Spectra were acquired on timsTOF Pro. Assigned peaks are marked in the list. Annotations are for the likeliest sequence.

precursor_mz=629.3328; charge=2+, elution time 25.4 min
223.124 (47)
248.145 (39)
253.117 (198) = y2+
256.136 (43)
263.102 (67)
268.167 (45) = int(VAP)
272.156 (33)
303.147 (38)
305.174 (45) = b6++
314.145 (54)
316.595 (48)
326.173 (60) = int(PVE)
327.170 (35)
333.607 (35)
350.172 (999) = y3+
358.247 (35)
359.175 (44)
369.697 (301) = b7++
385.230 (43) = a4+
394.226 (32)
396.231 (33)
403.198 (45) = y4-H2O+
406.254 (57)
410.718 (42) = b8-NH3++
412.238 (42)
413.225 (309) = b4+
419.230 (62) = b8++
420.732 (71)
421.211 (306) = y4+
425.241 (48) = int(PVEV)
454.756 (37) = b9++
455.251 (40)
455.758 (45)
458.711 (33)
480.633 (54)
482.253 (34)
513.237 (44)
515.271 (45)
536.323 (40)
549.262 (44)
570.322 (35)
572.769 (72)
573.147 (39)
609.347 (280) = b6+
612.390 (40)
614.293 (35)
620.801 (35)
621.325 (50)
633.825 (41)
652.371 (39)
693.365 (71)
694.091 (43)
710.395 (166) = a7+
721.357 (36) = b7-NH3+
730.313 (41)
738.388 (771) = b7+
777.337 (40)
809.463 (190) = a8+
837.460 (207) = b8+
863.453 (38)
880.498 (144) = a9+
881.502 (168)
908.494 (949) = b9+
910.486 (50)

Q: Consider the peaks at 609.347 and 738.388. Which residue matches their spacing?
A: The difference is 129.041, which corresponds to glutamate (E), residue mass 129.043.

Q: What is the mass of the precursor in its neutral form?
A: From (m/z − 1.00728) × 2 we get 1256.651 Da.

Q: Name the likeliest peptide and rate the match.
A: RAGQPVEVAPSF
Estimated confidence: 99%
Alternative assignments: none

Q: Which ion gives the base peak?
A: The ion at m/z 350.172 is y3+, corresponding to the last 3 residues (PSF), charge 1+.

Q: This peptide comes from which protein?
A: NADPH-dependent aldehyde reductase 1, chloroplastic-like (LOC101506833, A0A1S2XVM2, Cicer arietinum), residues 286 to 297.